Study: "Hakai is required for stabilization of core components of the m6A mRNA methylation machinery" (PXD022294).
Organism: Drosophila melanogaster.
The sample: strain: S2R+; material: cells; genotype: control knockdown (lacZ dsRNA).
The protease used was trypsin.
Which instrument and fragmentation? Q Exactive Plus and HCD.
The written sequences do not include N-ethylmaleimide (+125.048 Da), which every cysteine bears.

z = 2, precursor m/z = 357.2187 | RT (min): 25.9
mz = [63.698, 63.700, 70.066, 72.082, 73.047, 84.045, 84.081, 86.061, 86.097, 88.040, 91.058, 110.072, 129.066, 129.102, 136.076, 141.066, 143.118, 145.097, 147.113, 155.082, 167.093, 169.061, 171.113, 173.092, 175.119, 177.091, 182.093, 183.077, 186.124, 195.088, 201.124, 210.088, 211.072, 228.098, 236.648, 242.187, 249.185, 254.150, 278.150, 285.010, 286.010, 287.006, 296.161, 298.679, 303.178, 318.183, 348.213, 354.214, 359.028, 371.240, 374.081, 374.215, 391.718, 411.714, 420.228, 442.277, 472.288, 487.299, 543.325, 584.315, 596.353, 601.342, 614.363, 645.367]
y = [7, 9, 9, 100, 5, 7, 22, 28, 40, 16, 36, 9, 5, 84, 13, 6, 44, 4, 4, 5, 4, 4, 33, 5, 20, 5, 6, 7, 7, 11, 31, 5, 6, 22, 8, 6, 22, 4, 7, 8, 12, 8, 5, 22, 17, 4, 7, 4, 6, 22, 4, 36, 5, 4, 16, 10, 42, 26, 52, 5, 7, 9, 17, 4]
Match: VATAPVR
Confidence in the match: 0.99
Modified residues: none
Calculated monoisotopic mass: 712.4232 Da
Error: -0.5 ppm
Share of listed intensity explained: 34%
Cleavages seen: 5 of 6
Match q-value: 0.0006
Order taken from the database: P5-V6
Matched peaks:
y1: 175.119
y3: 371.240
y4: 442.277
y5: 543.325
y6: 614.363
b2: 171.113
y3-NH3: 354.214
y6-H2O: 596.353
y6-H2O++: 298.679
b3-H2O: 254.150
a2: 143.118
precursor-H2O++: 348.213
immonium P: 70.066
immonium V: 72.082